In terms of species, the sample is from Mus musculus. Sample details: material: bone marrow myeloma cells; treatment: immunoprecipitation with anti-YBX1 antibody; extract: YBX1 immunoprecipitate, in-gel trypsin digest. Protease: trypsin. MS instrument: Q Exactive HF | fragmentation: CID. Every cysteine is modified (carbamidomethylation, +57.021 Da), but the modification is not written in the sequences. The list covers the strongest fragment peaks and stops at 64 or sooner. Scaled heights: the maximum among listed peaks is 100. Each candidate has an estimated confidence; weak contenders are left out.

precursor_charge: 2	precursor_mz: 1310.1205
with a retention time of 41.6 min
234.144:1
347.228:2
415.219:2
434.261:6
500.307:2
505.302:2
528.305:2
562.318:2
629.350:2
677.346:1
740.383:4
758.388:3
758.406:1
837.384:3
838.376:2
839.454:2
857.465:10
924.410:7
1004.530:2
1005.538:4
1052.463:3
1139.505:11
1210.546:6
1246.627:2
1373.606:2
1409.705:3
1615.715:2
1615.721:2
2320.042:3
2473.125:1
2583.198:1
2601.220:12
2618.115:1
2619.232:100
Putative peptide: SIVDITEVFNQYASQSCDGASLSK - 0.99
Monoisotopic mass: 2618.2170 Da
Intensity explained: 89%
Bonds covered: 20 of 23
Neutral mass: 2618.226 Da
Peaks accounted for:
- 234.144: y2
- 347.228: y3
- 415.219: b4
- 434.261: y4
- 500.307: a5
- 505.302: y5
- 528.305: b5
- 562.318: y6
- 629.350: b6
- 677.346: y7
- 740.383: b7-H2O
- 758.388: b7
- 837.384: y8
- 839.454: b8-H2O
- 857.465: b8
- 924.410: y9
- 1004.530: b9
- 1052.463: y10
- 1139.505: y11
- 1210.546: y12
- 1246.627: b11
- 1373.606: y13
- 1409.705: b12
- 1615.715: y15
- 2320.042: y21
- 2473.125: b23
- 2619.232: parent